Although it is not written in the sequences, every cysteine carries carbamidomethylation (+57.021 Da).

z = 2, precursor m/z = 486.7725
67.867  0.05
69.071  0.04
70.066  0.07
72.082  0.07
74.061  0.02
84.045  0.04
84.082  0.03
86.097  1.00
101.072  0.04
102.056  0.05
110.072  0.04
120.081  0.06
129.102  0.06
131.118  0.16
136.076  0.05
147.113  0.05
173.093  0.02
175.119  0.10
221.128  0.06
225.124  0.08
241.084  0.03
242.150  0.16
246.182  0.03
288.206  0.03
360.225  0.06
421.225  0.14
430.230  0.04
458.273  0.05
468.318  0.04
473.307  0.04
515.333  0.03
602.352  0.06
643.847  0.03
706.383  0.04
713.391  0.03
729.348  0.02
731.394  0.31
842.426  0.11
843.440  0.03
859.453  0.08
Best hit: IQEEINVK (very strong)
Modified residues: none; Monoisotopic mass: 971.5288 Da; Precursor error: +1.7 ppm; Bond coverage: 7 of 7; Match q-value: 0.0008; Source protein: Uncharacterized protein (WBGene00281265, A0A2A6BHI7)
Assigned peaks:
67.867  0.05 unknown
69.071  0.04 unknown
70.066  0.07 unknown
72.082  0.07 imm V
74.061  0.02 unknown
84.045  0.04 imm E-H2O
84.082  0.03 imm K-NH3
86.097  1.00 imm L/I
101.072  0.04 imm Q
102.056  0.05 imm E
110.072  0.04 unknown
120.081  0.06 unknown
129.102  0.06 y1-H2O
131.118  0.16 unknown
136.076  0.05 unknown
147.113  0.05 y1
173.093  0.02 unknown
175.119  0.10 unknown
221.128  0.06 unknown
225.124  0.08 b2-NH3
241.084  0.03 unknown
242.150  0.16 b2
246.182  0.03 y2
288.206  0.03 unknown
360.225  0.06 y3
421.225  0.14 y7-H2O^2
430.230  0.04 y7^2
458.273  0.05 unknown
468.318  0.04 unknown
473.307  0.04 y4
515.333  0.03 unknown
602.352  0.06 y5
643.847  0.03 unknown
706.383  0.04 unknown
713.391  0.03 y6-H2O
729.348  0.02 unknown
731.394  0.31 y6
842.426  0.11 y7-NH3
843.440  0.03 unknown
859.453  0.08 y7

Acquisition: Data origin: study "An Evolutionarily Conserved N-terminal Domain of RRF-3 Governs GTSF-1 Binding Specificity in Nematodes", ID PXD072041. Species in the dataset: Caenorhabditis briggsae and Pristionchus pacificus. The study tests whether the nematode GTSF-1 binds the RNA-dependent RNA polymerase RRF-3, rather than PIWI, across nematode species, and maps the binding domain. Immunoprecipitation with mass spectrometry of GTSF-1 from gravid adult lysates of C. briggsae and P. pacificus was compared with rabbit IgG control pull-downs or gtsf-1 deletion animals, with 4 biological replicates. Sample conditions: material: whole animals (gravid adults); genotype: wild type; treatment: IgG control (rabbit IgG); time: adult; extract: immunoprecipitation. Digestion was done with trypsin. Fragment spectra were generated by HCD and measured on Q Exactive Plus.